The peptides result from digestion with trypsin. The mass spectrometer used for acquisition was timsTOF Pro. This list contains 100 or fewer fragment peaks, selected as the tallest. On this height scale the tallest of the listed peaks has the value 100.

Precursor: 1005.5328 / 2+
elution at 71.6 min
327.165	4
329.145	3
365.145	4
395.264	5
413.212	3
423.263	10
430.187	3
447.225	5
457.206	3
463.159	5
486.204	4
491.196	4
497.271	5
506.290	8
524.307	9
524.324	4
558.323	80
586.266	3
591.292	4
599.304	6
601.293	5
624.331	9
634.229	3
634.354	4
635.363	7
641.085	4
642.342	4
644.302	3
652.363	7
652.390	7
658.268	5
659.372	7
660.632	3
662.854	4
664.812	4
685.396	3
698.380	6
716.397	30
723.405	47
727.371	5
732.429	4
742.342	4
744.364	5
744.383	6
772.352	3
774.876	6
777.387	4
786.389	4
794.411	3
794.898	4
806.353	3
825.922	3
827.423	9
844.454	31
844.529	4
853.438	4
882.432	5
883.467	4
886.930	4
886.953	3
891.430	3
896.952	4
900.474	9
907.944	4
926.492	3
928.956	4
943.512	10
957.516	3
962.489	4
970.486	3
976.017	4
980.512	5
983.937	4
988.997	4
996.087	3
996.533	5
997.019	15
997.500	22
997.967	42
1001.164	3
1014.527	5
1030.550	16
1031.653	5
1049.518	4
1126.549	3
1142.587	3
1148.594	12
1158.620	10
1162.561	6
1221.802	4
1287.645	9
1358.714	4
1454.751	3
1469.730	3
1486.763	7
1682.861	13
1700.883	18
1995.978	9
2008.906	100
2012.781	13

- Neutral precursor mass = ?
  It is 2009.051 Da, since (m/z − 1.00728) × 2 gives that value.

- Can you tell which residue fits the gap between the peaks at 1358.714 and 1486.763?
  The residue matching the gap of 128.049 is glutamine (Q), residue mass 128.059.

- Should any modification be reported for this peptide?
  Yes, cyclisation to pyroglutamate on the N-terminus.

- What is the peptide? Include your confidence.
  [Gln->pyro-Glu]-QVVLTQAEQSVQGTPGGSLK, secure, 99%

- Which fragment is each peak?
  int(QAE) at 329.15, a4 at 395.26, b4 at 423.26, int(QAEQ) at 457.21, b5-H2O at 506.29, b5 at 524.31, y6 at 558.32, b6-H2O at 634.35, y7-NH3 at 642.34, b6 at 652.36, y7 at 659.37, y8-H2O at 698.38, y8 at 716.40, b7 at 723.41, y16^2 at 794.41, y9-NH3 at 827.42, y9 at 844.45, y18^2 at 900.47, y10-NH3 at 926.49, y10 at 943.51, b9-H2O at 962.49, b9 at 980.51, prec-H2O^2 at 996.53, prec-NH3^2 at 997.02, y11 at 1030.55, b10-H2O at 1049.52, b11-H2O at 1148.59, y12 at 1158.62, y13 at 1287.65, y14 at 1358.71, y15-NH3 at 1469.73, y15 at 1486.76, y17-H2O at 1682.86, y17 at 1700.88

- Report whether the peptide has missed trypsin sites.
  No.

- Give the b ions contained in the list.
  b4, b5, b6, b7 and b9.

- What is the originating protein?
  Ig-like domain-containing protein (A0A674EJI1, Salmo trutta), residues 1 to 20; the same sequence is also encoded elsewhere (other genes: 1).

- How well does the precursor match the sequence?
  Computed m/z 1005.5287, giving +4.0 ppm error.